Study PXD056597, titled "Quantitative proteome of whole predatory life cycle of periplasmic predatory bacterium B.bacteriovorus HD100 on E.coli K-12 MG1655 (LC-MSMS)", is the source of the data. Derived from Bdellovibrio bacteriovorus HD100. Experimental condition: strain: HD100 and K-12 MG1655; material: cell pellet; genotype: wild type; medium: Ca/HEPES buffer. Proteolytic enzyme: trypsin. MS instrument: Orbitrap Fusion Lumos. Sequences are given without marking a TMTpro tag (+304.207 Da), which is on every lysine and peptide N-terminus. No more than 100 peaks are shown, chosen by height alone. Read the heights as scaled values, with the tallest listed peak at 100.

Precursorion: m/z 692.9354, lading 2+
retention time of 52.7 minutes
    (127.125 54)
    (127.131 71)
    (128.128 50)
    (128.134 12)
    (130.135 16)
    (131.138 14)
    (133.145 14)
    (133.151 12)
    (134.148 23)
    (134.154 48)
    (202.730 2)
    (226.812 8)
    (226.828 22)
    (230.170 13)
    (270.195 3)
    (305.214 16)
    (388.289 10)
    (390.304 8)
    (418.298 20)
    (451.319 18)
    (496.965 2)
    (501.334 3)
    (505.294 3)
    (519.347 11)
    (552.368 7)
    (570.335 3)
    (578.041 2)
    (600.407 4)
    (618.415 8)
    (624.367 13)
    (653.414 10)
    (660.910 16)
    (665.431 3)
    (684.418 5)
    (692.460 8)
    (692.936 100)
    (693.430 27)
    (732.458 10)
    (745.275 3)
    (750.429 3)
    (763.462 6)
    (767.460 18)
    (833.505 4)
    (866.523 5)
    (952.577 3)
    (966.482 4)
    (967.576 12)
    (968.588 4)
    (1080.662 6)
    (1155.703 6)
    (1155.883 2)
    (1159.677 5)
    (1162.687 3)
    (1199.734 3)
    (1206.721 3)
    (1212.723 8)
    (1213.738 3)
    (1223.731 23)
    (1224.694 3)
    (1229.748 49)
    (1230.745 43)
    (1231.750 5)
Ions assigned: y1 451.319, y2 552.368, y3 653.414, y4 767.460, y5 866.523, y6 967.576, b1 418.298, b2 519.347, b3 618.415, b4 732.458, b5 833.505, y4-NH3 750.429, b2-H2O 501.334, b3-H2O 600.407, a1 390.304, parent-NH3++ 684.418, parent++ 692.936, cleaved tag 305.214, tag reporter 127.125, tag reporter 127.131, tag reporter 128.128, tag reporter 128.134, tag reporter 130.135, tag reporter 131.138, tag reporter 133.145, tag reporter 133.151, tag reporter 134.148, tag reporter 134.154
Best hit: LTVNTTK (0.99)
Modifications: only the fixed ones
Molecular formula: C49[13C]14H111N11[15N]4O18
Calculated mass: 1383.8583 Da
Error: -1.5 ppm
Backbone bonds with an ion: 6 of 6
Taxon: Bdellovibrio bacteriovorus
Measured neutral mass: 1383.856 Da